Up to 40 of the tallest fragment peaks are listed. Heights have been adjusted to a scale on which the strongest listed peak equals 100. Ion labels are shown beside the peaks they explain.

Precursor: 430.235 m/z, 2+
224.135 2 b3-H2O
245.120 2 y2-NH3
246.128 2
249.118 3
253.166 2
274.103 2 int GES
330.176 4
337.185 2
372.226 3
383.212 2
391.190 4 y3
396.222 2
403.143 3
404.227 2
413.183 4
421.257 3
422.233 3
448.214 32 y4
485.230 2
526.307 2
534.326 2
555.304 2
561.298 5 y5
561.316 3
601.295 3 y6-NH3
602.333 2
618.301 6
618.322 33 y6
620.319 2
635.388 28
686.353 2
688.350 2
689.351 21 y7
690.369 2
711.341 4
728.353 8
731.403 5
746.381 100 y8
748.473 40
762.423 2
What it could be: {"IGAGIGESR": "firm, 99%"}
Calculated monoisotopic mass: 858.4559 Da
Intensity explained: 58%
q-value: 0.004
Termini: one end was not made by the enzyme
Stretches of unproven order: E7-R9

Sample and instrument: Source species: Flavobacterium johnsoniae. Conditions of this sample: medium: CYE medium. Proteolysis: trypsin. The data come from timsTOF Pro.